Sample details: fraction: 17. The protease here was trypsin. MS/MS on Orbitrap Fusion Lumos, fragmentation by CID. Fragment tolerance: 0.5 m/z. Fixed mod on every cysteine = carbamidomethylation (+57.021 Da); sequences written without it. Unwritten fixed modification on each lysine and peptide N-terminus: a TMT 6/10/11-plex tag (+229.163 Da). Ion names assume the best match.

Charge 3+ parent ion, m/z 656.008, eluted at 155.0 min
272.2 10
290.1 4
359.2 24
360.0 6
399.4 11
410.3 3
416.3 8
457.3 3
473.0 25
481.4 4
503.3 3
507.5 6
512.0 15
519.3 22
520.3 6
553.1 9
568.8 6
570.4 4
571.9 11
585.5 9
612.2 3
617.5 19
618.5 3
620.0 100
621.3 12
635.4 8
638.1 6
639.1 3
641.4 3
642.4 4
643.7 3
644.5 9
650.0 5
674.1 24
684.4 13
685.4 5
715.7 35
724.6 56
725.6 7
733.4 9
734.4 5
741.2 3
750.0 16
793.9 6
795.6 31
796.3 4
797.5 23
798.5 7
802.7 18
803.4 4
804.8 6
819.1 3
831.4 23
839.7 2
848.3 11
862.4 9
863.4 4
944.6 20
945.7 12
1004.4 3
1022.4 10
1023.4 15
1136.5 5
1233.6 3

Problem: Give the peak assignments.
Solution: 272.2 y2; 359.2 y3; 519.3 y4; 733.4 y6; 862.4 y7; 1022.4 y8; 512.0 y8++; 585.5 y9++; 457.3 b2; 570.4 b3; 684.4 b4; 797.5 b5; 399.4 b5++; 944.6 b6; 473.0 b6++; 553.1 b7++; 1233.6 b8; 617.5 b8++; 674.1 b9++; 724.6 b10++; 848.3 b12++; 1004.4 y8-H2O; 715.7 b10-H2O++; 795.6 b11-H2O++; 360.0 y3 iso1; 520.3 y4 iso1; 685.4 b4 iso1; 734.4 y6 iso1; 798.5 b5 iso1; 863.4 y7 iso1; 945.7 b6 iso1

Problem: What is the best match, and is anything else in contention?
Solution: NLLNLFCELTCSPR (prob. 0.99)

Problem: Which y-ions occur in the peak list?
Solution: y2, y3, y4, y6, y7, y8 and y9.